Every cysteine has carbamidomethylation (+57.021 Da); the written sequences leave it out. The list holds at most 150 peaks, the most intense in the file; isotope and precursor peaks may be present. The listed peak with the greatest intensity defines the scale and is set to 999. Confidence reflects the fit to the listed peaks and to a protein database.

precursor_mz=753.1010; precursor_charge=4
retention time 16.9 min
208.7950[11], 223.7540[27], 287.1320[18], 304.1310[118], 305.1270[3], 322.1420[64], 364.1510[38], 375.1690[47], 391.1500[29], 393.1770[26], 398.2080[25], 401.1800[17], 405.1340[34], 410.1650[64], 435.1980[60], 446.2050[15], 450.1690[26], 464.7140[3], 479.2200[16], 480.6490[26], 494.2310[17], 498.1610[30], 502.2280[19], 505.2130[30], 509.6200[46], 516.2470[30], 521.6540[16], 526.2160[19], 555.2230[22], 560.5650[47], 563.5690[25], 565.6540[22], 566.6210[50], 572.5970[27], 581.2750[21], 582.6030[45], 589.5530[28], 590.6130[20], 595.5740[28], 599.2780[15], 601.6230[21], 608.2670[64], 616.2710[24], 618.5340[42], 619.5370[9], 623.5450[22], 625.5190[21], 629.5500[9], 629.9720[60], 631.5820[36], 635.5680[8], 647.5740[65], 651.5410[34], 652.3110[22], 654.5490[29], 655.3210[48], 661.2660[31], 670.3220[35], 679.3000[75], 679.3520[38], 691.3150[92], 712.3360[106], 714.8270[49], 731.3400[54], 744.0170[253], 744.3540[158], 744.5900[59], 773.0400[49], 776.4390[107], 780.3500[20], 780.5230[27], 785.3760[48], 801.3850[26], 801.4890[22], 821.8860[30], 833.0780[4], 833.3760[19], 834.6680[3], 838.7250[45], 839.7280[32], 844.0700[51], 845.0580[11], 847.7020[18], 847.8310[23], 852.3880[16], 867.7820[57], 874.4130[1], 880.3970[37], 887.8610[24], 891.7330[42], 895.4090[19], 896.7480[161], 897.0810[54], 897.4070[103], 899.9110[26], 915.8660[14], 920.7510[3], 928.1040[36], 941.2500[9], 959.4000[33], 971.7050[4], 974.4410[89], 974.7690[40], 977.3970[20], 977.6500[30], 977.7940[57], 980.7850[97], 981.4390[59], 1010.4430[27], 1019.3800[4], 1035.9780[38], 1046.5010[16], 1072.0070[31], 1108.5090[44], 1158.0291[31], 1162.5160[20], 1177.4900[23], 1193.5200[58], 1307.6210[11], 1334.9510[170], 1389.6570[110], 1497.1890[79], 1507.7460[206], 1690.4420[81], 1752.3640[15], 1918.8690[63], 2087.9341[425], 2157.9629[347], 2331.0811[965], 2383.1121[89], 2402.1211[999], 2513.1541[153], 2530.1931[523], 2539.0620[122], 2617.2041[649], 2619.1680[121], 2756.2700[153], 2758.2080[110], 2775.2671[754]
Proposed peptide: AYSASQATAASNAASSSRSASGSRASSSSTSR
Confidence: 90%
Intensity explained: 55%
Backbone bonds with an ion: 8 of 31
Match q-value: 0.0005
Residues whose order the peaks leave open: A1-Y2, S11-R32
Labelled peaks:
* 287.1320 = internal ASQ
* 304.1310 = b3-H2O
* 322.1420 = b3
* 375.1690 = b4-H2O
* 393.1770 = b4
* 608.2670 = b6
* 655.3210 = y14-H2O^2+
* 679.3000 = b7
* 744.0170 = y24^3+
* 744.3540 = y24^3+ isotope
* 780.3500 = b8
* 801.3850 = y26^3+
* 833.3760 = b9-H2O
* 844.0700 = y27^3+
* 896.7480 = y29^3+
* 897.0810 = y29^3+ isotope
* 899.9110 = y19-NH3^2+
* 1035.9780 = y22-NH3^2+
* 1177.4900 = b13-NH3
* 2087.9341 = y22
* 2331.0811 = y25
* 2402.1211 = y26
* 2513.1541 = y27-NH3
* 2530.1931 = y27
* 2617.2041 = y28
* 2758.2080 = y30-NH3
* 2775.2671 = y30

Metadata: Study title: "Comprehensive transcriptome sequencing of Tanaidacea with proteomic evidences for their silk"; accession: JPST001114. Source species: Zeuxo ezoensis. Enzyme used for proteolysis: trypsin. Measurements were performed with timsTOF Pro as the instrument.